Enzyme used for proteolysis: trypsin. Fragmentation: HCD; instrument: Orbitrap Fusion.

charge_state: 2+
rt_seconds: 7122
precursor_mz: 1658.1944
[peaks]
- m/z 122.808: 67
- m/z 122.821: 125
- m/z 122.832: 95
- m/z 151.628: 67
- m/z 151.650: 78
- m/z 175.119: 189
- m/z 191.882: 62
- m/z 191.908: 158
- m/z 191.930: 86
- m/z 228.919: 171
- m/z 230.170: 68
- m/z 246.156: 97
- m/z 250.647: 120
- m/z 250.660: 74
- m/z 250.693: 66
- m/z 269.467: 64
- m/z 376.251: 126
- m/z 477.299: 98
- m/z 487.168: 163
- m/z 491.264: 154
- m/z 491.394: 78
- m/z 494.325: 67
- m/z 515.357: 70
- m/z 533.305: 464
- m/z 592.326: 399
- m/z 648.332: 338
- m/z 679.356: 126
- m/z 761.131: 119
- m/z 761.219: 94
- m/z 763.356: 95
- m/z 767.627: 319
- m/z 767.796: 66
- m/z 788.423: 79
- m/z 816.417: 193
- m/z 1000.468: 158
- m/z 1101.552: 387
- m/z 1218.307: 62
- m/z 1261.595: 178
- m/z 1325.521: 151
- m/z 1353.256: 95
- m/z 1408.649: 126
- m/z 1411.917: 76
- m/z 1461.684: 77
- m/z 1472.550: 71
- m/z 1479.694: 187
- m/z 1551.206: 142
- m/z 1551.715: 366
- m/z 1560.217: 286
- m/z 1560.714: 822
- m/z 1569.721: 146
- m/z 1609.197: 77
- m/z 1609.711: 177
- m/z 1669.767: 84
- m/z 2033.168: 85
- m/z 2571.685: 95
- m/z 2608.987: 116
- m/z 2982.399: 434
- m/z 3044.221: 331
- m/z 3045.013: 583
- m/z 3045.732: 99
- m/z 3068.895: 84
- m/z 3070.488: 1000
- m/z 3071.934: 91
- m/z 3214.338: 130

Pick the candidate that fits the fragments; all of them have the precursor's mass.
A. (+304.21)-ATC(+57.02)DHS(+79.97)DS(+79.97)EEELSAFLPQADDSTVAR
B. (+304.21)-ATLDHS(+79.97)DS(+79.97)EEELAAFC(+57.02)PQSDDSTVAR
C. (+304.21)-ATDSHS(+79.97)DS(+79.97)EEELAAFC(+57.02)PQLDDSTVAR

Selected: C, (+304.21)-ATDSHS(+79.97)DS(+79.97)EEELAAFC(+57.02)PQLDDSTVAR.

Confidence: 99%
Labelled peaks: 175.119 -> y1, 246.156 -> y2, 376.251 -> b1, 477.299 -> b2, 533.305 -> y5, 592.326 -> b3, 648.332 -> y6, 679.356 -> b4, 763.356 -> y7, 788.423 -> a5, 816.417 -> b5, 1000.468 -> b7-H3PO4, 1101.552 -> y10, 1261.595 -> y11, 1325.521 -> b20-H2O^2+, 1408.649 -> y12, 1461.684 -> y13-H2O, 1479.694 -> y13, 1609.197 -> prec-H3PO4^2+, 1609.711 -> prec-H3PO4^2+ M+1